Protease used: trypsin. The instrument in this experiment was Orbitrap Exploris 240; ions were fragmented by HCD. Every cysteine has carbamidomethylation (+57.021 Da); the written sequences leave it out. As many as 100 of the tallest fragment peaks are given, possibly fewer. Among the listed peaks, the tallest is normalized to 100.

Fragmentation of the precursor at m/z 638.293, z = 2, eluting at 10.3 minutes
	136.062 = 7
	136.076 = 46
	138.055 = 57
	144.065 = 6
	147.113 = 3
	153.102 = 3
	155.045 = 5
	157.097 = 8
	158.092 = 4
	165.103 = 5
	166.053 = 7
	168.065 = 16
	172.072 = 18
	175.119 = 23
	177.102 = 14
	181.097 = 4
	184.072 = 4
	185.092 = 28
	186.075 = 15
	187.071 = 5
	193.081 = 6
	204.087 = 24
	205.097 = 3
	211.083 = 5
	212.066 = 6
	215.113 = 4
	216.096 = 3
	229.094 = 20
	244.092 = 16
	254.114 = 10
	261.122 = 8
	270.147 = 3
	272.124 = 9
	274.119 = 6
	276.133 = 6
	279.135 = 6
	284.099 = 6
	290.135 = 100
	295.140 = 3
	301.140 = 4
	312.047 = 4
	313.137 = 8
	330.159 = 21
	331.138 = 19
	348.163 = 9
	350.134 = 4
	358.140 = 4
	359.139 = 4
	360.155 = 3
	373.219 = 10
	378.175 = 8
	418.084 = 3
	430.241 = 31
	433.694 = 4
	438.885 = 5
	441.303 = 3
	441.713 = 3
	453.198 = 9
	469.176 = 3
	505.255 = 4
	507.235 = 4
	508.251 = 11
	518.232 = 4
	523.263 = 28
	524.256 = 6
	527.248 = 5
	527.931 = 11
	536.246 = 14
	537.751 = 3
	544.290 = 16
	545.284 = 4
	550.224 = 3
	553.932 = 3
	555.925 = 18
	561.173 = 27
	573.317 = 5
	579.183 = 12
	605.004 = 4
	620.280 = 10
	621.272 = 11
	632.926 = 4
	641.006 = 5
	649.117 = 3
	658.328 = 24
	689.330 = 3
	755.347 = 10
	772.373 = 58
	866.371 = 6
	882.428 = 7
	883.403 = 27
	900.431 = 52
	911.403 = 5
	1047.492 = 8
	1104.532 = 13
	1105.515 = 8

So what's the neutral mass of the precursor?
Applying (m/z − 1.00728) × 2 yields 1274.571 Da.

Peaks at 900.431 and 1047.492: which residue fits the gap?
The residue mass of phenylalanine (F) is 147.068, which matches the gap of 147.061.

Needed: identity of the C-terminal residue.
The residue is arginine (R).

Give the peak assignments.
175.119 y1 +R, 373.219 y3 +PT, 430.241 y4 +G, 544.290 y5 +N, 658.328 y6 +N, 772.373 y7 +N, 900.431 y8 +Q, 1047.492 y9 +F, 524.256 y9++, 1104.532 y10 +G, 172.072 b2 +GN, 229.094 b3 +G, 158.092 y1-NH3, 755.347 y7-NH3, 378.175 y7-NH3++, 882.428 y8-H2O, 883.403 y8-NH3, 441.713 y8-H2O++, 155.045 b2-NH3, 211.083 b3-H2O, 212.066 b3-NH3, 359.139 b4-NH3

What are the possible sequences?
1. GNGFQNNNGPTR (confident)

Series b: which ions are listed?
b2 and b3.